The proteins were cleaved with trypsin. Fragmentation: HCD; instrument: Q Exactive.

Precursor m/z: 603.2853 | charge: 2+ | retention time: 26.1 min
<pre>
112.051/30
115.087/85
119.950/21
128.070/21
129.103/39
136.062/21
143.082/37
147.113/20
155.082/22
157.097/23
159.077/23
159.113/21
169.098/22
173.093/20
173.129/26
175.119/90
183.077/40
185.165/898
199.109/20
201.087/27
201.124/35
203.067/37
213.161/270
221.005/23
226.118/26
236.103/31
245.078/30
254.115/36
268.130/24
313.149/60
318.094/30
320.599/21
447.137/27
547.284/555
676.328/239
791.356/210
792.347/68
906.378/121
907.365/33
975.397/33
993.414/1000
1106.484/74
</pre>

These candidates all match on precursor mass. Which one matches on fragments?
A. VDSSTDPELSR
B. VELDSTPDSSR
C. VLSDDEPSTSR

Best fit: C

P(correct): 0.99
Fragment assignments:
ion	m/z
y9	993.414
a2	185.165
y5	547.284
b2	213.161
y6	676.328
y7	791.356
y8	906.378
y1	175.119
y10	1106.484
internal SD	203.067
internal LS	201.124
y9-H2O	975.397
internal SDD	318.094
internal DE	245.078
internal SDDE	447.137
internal LS-CO	173.129